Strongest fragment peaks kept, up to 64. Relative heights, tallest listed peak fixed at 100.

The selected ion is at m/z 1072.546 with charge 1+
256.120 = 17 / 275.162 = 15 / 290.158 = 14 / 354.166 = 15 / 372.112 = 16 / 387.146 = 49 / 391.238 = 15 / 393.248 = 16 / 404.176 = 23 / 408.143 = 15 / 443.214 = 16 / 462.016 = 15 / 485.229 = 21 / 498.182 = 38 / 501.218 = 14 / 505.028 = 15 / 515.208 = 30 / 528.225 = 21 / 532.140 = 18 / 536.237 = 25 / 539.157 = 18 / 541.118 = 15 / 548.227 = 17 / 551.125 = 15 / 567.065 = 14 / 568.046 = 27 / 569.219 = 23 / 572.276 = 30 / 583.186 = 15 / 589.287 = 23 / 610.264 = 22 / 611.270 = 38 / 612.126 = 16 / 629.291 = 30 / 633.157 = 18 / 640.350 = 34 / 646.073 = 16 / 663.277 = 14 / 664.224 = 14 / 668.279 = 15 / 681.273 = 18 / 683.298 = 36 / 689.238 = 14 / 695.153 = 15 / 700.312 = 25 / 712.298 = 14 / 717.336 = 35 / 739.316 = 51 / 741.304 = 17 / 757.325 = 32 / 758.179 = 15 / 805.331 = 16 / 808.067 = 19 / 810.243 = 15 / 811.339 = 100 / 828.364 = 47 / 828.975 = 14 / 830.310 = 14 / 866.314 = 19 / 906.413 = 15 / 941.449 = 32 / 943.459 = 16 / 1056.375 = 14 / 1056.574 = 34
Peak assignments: 387.146 b3; 498.182 b4-17; 515.208 b4; 611.270 b5-17; 739.316 b6-18; 757.325 b6; 811.339 b7-17; 828.364 b7; 941.449 b8
Proposed sequence: QEEQLEAIL (0.99)
Modified residues: none | Molecular formula: C46H77N11O18 | Theoretical neutral mass: 1071.5448 Da | Share of listed intensity explained: 29% | Cleavages seen: 5 of 8 | Protein match: Protein ELYS (AHCTF1, Q8WYP5) | Residues: 541-549 | Organism: Homo sapiens | Order taken from the database: Q1-E3, L5-E6

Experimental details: The biological source of the sample is Homo sapiens. Sample details: material: pleural effusion cells; clinical group: epithelioid malignant pleural mesothelioma; extract: HLA class I peptides (W6/32 immunoprecipitation). Undigested sample; no protease applied. MS instrument: Bruker Daltonics timsTOF series.